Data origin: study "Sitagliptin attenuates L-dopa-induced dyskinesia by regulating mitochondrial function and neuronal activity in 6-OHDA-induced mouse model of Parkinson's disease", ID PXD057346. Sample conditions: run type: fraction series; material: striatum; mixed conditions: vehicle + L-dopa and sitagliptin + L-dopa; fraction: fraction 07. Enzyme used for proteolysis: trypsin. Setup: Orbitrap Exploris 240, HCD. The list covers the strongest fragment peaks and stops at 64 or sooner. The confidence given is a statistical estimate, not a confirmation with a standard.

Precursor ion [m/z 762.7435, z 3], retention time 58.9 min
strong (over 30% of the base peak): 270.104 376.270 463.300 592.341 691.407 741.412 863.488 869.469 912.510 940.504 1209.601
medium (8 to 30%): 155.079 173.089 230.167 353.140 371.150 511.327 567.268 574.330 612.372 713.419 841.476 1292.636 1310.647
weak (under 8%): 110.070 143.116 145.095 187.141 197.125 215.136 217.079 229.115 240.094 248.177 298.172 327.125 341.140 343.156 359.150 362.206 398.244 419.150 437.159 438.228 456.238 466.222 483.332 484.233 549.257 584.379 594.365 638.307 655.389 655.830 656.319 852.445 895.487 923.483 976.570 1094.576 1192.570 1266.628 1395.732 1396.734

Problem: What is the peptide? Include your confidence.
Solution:
* RAGLLTEQAPGDTLTAVESK(tmt): 99%

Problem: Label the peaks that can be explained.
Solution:
376.27	y1 +K(tmt)
463.30	y2 +S
592.34	y3 +E
691.41	y4 +V
863.49	y6 +TA
976.57	y7 +L
398.24	b4
511.33	b5 +L
612.37	b6 +T
741.41	b7 +E
869.47	b8 +Q
940.50	b9 +A
1094.58	b11 +PG
1209.60	b12 +D
1310.65	b13 +T
655.83	b13^2
574.33	y3-H2O
594.37	b6-H2O
362.21	b7-H2O^2
852.45	b8-NH3
923.48	b9-NH3
1192.57	b12-NH3
1292.64	b13-H2O
483.33	a5
584.38	a6
713.42	a7
841.48	a8
912.51	a9
145.10	TA-CO internal
155.08	PG internal
173.09	TA internal
187.14	LT-CO internal
197.13	LT-H2O internal
215.14	LT internal
217.08	DT internal
229.12	VE internal
270.10	PGD internal
341.14	APGD internal
359.15	TEQ internal
371.15	PGDT internal
484.23	PGDTL internal
230.17	cleaved tag

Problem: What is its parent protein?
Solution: Vacuolar protein sorting-associated protein 33B (Vps33b, P59016), residues 439 to 458.

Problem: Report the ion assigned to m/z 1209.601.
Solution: Peak at m/z 1209.601, assigned b12: the first 12 residues (RAGLLTEQAPGD), charge 1+.

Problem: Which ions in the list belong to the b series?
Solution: b4, b5, b6, b7, b8, b9, b11, b12 and b13.

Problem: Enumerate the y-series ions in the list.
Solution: y1, y2, y3, y4, y6 and y7.